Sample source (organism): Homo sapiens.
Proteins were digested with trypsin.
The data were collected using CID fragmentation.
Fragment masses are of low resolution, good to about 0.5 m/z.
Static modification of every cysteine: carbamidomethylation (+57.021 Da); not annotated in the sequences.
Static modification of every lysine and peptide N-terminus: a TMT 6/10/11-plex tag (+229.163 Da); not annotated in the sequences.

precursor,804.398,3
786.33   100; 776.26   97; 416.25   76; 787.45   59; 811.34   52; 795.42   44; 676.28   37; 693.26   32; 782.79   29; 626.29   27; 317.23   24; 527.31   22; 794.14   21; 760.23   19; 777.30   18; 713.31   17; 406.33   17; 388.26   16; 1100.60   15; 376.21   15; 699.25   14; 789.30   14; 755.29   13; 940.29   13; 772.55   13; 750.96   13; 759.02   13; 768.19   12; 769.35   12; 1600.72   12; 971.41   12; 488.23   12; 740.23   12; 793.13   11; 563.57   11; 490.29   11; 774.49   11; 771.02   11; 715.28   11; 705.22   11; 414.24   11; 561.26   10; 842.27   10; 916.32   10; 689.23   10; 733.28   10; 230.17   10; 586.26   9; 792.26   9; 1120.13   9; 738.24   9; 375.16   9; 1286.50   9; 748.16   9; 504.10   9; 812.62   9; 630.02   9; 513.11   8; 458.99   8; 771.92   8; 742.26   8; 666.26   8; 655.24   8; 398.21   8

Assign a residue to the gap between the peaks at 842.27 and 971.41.
The interval measures 129.14 and matches glutamate (E), residue mass 129.04.

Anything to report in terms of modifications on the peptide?
Nope.

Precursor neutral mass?
First m/z − 1.00728, then × 3: 2410.172 Da.

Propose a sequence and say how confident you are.
QELLEEEGEGQEPPLEAER (secure)

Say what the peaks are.
375.16 -> y3; 504.10 -> y4; 811.34 -> y7; 406.33 -> y7(2+); 940.29 -> y8; 563.57 -> y10(2+); 713.31 -> b4; 842.27 -> b5; 971.41 -> b6; 1100.60 -> b7; 1286.50 -> b9; 1600.72 -> b12; 776.26 -> y14-H2O(2+)